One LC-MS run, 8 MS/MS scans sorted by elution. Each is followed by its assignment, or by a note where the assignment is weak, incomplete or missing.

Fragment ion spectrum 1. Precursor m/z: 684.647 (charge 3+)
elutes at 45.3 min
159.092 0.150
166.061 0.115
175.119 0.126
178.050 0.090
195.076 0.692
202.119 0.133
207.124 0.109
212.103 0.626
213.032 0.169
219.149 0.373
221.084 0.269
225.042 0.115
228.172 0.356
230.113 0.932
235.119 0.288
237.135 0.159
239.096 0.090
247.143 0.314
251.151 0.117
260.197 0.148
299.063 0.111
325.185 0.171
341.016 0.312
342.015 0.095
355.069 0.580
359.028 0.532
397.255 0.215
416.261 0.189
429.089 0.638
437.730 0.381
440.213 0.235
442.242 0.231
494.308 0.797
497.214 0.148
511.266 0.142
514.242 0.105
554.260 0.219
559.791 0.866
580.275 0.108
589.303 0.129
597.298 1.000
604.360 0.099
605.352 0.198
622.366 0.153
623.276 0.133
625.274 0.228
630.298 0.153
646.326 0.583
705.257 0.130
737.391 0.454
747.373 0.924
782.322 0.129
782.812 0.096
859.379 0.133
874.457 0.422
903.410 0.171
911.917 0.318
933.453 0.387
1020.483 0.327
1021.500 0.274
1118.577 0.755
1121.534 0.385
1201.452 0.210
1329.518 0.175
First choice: TQPNLDNC[+47.9847]PFHDQPHLK (confidence 0.80)
Fragment ions:
- y2, 260.197
- y3, 397.255
- y4, 494.308
- y5, 622.366
- y6, 737.391
- y7, 874.457
- y7^2, 437.730
- y8^2, 511.266
- y9, 1118.577
- y9^2, 559.791
- y15^2, 911.917
- b2, 230.113
- y15-17^2, 903.410
- b2-18, 212.103
- a2, 202.119
- internal PNL, 325.185
- internal PNLD, 440.213
- internal PFHD, 497.214
- internal PNLDN, 554.260
- internal PFHDQ, 625.274

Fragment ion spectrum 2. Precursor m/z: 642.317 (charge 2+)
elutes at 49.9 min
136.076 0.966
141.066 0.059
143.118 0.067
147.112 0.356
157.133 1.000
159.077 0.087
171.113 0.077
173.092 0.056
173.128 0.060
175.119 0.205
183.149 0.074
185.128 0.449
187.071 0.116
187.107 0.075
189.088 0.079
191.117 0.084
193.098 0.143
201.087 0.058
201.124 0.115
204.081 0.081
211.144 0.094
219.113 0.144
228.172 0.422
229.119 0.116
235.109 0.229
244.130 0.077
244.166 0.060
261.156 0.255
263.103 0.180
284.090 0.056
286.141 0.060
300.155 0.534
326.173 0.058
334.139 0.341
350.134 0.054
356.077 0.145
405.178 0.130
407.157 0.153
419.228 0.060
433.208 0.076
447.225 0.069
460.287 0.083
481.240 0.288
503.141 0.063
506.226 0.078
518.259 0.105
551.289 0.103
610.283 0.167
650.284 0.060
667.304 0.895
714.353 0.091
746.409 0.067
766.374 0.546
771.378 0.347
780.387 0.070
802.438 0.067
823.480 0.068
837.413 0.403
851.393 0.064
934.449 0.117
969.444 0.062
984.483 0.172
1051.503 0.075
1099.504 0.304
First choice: ALDFAVGE[+57.0215]YNK (confidence 0.25); ALDFAVGEYNK[+57.0215] (confidence 0.05)
Fragment ions under the best match:
- y1, 147.112
- y2, 261.156
- y4, 610.283
- y5, 667.304
- y6, 766.374
- y7, 837.413
- y8, 984.483
- y9, 1099.504
- b2, 185.128
- b3, 300.155
- b4, 447.225
- b5, 518.259
- y2-17, 244.130
- y5-17, 650.284
- a2, 157.133
- a4, 419.228
- internal AV-28, 143.118
- internal AV, 171.113
- internal FA-28, 191.117
- internal LD-28, 201.124
- internal FA, 219.113
- internal LD, 229.119
- internal DF-28, 235.109
- internal DF, 263.103
- internal DFA, 334.139
- internal E[+57.0215]Y, 350.134
- internal GE[+57.0215]Y, 407.157
- internal DFAV, 433.208
- internal VGE[+57.0215]Y, 506.226
- imm. Y, 136.076

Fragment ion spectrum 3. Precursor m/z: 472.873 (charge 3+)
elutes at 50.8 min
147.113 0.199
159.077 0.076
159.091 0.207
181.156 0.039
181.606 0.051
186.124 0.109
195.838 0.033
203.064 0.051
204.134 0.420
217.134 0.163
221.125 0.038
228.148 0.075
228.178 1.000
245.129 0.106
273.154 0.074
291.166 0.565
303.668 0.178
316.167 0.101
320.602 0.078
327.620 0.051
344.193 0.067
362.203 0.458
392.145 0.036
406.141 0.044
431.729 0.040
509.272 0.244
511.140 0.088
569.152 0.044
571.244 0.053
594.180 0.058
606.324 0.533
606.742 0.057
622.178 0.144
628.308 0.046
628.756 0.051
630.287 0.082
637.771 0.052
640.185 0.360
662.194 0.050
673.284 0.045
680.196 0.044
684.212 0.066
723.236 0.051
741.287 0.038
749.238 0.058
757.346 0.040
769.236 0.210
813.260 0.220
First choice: AADDTWEPFASGK, carrying a sodium ion in place of a proton (+21.982 Da) at an undetermined site (confidence 0.90)
Fragment ions:
- y1, 147.113
- y2, 204.134
- y3, 291.166
- y4, 362.203
- y4^2, 181.606
- y5, 509.272
- y6, 606.324
- y6^2, 303.668
- y7, 757.346
- y11^2, 637.771
- y12^2, 673.284
- y2-18, 186.124
- y3-18, 273.154
- y4-18, 344.193
- y10-18^2, 571.244
- y11-18^2, 628.756
- internal AS, 159.077
- internal PF-28, 217.134
- internal PF, 245.129
- internal PFA, 316.167
- imm. W, 159.091

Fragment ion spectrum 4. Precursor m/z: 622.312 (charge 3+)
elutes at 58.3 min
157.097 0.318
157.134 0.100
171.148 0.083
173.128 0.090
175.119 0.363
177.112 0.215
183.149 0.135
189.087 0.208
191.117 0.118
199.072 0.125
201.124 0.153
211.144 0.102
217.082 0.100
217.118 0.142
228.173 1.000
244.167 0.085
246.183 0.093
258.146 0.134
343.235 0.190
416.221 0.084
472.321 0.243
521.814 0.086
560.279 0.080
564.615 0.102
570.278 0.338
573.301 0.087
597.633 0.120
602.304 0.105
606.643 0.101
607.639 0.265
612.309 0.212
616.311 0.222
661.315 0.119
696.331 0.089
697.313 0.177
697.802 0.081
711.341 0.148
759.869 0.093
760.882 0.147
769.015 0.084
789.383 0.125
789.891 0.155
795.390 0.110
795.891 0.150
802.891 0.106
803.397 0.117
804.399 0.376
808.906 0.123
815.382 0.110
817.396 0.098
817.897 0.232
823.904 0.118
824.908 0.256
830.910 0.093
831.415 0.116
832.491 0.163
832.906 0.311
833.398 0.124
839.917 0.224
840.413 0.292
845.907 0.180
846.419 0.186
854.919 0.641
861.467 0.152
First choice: GVTSVSQIFHSPDLAIR with a calcium ion in place of two protons (+37.947 Da); the site is not settled (confidence 0.40)
Fragment ions:
- y1, 175.119
- y4, 472.321
- y12^2, 711.341
- y13^2, 760.882
- y14^2, 804.399
- y15^2, 854.919
- b2, 157.097
- b3, 258.146
- b13^2, 697.313
- b15^2, 789.383
- b16^2, 845.907
- y14-18^2, 795.390
- y14-17^2, 795.891
- y15-17^2, 846.419
- b12-17^2, 612.309
- p-18^3, 616.311
- b15^2 M+1, 789.891

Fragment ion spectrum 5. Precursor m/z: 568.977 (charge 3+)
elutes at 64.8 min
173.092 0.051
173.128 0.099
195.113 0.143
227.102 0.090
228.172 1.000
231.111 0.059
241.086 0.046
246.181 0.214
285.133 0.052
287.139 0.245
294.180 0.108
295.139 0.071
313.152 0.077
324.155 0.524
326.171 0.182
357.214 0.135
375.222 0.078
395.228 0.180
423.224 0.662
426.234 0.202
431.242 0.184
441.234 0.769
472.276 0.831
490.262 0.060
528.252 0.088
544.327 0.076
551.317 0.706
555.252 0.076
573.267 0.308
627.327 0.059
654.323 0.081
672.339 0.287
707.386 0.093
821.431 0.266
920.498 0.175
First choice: PNTIM[+15.9949]VLVNYIHFK (confidence 0.99)
Fragment ions:
- y2, 294.180
- y3, 431.242
- y4, 544.327
- y5, 707.386
- y6, 821.431
- y7, 920.498
- b3, 313.152
- b4, 426.234
- b5, 573.267
- b6, 672.339
- b3-18, 295.139
- b5-18, 555.252
- b6-18, 654.323
- internal LVNY, 490.262

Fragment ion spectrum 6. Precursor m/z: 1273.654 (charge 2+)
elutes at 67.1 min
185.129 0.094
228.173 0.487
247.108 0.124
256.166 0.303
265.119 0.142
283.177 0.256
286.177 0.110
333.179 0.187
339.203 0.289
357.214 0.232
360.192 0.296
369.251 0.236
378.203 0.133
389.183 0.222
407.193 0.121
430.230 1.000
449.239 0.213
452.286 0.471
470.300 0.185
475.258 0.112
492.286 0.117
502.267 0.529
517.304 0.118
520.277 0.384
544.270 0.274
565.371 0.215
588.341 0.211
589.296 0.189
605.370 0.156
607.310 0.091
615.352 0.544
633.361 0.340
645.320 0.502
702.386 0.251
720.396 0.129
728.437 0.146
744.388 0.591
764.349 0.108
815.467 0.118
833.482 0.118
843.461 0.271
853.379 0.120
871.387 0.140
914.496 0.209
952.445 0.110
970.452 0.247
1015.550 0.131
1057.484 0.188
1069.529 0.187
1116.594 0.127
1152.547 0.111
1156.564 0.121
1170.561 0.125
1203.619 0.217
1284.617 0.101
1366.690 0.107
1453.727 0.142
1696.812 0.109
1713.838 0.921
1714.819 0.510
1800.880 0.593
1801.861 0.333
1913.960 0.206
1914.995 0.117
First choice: YTIAALLSPYSYSTTAVVTNPK[+57.0215]E (confidence 0.75)
Fragment ions:
- y2, 333.179
- y3, 430.230
- y4, 544.270
- y5, 645.320
- y6, 744.388
- y7, 843.461
- y8, 914.496
- y9, 1015.550
- y10, 1116.594
- y11, 1203.619
- y12, 1366.690
- y13, 1453.727
- y15, 1713.838
- y16, 1800.880
- y17, 1913.960
- b2, 265.119
- b3, 378.203
- b4, 449.239
- b5, 520.277
- b6, 633.361
- b8, 833.482
- y15-17, 1696.812
- b2-18, 247.108
- b3-18, 360.192
- b5-18, 502.267
- b6-18, 615.352
- b7-18, 728.437
- b8-18, 815.467
- a5, 492.286
- a6, 605.370
- internal IA, 185.129
- internal IAA, 256.166
- internal PK[+57.0215], 283.177
- internal TIA, 286.177
- internal TIAA, 357.214
- internal IAAL, 369.251

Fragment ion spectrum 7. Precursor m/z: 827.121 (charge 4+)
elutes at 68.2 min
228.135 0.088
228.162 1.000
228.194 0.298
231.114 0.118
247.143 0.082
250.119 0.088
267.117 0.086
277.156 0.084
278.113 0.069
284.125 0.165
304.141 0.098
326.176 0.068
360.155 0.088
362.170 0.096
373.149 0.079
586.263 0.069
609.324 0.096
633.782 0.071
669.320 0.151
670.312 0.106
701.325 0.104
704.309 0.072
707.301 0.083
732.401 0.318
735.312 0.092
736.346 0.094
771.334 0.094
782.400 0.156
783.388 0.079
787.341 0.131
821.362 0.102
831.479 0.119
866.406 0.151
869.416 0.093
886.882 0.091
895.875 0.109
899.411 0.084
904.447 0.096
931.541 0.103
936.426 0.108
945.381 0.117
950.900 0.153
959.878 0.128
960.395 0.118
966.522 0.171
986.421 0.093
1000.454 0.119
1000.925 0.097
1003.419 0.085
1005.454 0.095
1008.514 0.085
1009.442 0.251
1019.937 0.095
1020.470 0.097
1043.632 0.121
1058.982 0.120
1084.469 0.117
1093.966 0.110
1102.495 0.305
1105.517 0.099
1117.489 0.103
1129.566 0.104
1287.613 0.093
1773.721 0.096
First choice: SPHWGSTYSVSVVETDYDQYALLYSQGSK plus a calcium ion in place of two protons (+37.947 Da), site not determined (confidence 0.40)
Fragment ions:
- y6, 669.320
- y7, 782.400
- y9, 966.522
- y10, 1129.566
- y13^2, 787.341
- y17^2, 1009.442
- y18^2, 1058.982
- b9, 1003.419
- b10, 1102.495
- y15-17^2, 886.882
- y16-18^2, 950.900
- y17-17^2, 1000.925
- y19-17^2, 1093.966
- b3-18, 304.141
- b7-18, 735.312
- b10-18, 1084.469
- b11-18^2, 586.263

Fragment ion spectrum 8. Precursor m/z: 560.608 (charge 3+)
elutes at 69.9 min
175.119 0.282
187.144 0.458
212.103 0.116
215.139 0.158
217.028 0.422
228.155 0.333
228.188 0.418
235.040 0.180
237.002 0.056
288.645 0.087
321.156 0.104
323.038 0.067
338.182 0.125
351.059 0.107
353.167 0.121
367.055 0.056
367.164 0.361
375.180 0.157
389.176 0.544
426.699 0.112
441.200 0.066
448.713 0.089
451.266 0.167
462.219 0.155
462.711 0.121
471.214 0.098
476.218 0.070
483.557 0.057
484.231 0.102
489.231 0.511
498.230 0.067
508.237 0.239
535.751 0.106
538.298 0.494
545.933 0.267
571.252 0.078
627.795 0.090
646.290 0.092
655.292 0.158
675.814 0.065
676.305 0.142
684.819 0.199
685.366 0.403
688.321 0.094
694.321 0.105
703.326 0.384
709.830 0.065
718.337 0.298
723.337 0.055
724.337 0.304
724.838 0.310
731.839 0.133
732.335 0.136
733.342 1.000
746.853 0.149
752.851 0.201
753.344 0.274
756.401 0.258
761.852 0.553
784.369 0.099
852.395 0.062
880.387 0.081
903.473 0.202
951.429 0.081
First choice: ITPNLAEFAFSLYR with a calcium ion in place of two protons (+37.947 Da) (unlocalised) (confidence 0.90)
Fragment ions:
- y1, 175.119
- y2, 338.182
- y3, 451.266
- y4, 538.298
- y5, 685.366
- y6, 756.401
- y7, 903.473
- y9^2, 571.252
- y10^2, 627.795
- y11^2, 684.819
- y12^2, 733.342
- y12^3, 489.231
- b2, 215.139
- y2-17, 321.156
- y11-18^2, 675.814
- y11-17^2, 676.305
- y12-18^2, 724.337
- a2, 187.144
- y12-18^2 M+1, 724.838

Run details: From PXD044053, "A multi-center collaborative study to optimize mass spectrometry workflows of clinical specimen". The sample was obtained from Homo sapiens. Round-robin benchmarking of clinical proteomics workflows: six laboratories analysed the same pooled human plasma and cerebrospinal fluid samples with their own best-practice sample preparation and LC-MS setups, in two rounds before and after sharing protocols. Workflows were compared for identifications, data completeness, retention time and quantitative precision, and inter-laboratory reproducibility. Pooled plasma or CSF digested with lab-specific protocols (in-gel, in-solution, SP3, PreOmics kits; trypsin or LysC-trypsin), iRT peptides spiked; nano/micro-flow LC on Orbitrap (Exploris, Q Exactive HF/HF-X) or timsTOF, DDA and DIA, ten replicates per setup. For digestion, trypsin was used. Fragment ions were generated by HCD.